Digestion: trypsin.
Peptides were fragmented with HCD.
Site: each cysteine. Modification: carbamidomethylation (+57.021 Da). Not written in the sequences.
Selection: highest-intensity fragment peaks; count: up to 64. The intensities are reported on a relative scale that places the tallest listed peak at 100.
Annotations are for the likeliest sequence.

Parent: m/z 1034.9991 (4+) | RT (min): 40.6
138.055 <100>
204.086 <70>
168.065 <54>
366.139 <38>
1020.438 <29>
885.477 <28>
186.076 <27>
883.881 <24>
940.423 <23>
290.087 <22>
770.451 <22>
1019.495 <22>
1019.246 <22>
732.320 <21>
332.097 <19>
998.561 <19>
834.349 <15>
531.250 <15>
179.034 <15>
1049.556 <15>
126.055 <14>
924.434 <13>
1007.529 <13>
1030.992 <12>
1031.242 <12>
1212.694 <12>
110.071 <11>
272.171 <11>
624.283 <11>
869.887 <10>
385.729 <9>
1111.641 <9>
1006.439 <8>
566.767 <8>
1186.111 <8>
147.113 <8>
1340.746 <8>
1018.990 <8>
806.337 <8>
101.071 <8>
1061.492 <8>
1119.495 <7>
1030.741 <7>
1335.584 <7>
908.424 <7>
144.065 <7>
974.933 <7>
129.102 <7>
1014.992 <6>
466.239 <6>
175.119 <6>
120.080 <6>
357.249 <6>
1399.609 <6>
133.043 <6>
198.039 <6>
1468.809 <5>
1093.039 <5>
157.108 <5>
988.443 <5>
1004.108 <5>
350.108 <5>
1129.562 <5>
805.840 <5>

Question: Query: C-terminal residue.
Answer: The residue is lysine (K).

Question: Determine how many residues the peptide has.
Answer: Residue count: 37.

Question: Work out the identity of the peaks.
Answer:
imm(Q): 101.071
imm(H): 110.071
y1-H2O: 129.102
imm(C(cam)): 133.043
y1: 147.113
y3: 357.249
y6++: 385.729
b4: 466.239
b10++: 531.250
b11++: 566.767
b12++: 624.283
b14++: 732.320
y6: 770.451
b15++: 805.840
b15++ M+1: 806.337
b16++: 834.349
b17++: 883.881
y7: 885.477
b9: 924.434
b18++: 940.423
y8: 998.561
precursor-CH4SO++++: 1018.990
precursor-CH4SO++++ M+1: 1019.246
precursor-CH4SO++++ M+2: 1019.495
b19++: 1020.438
precursor-NH3++++: 1030.741
precursor-NH3++++ M+1: 1030.992
precursor-NH3++++ M+2: 1031.242
y18++: 1049.556
b10: 1061.492
y9: 1111.641
b21++: 1119.495
y19++: 1129.562
y20++: 1186.111
y10: 1212.694
y11: 1340.746
y12: 1468.809

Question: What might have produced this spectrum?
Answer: RPPDAGGCLHADTDM(+15.99)GVLCPTGCTLQQTLLN(+0.98)QERPIK
Confidence: 99%
Not ruled out: none found

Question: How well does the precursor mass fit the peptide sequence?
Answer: The mass error is +3.0 ppm, as the calculated m/z is 1034.9960.

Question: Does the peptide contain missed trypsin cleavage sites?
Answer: No missed cleavages.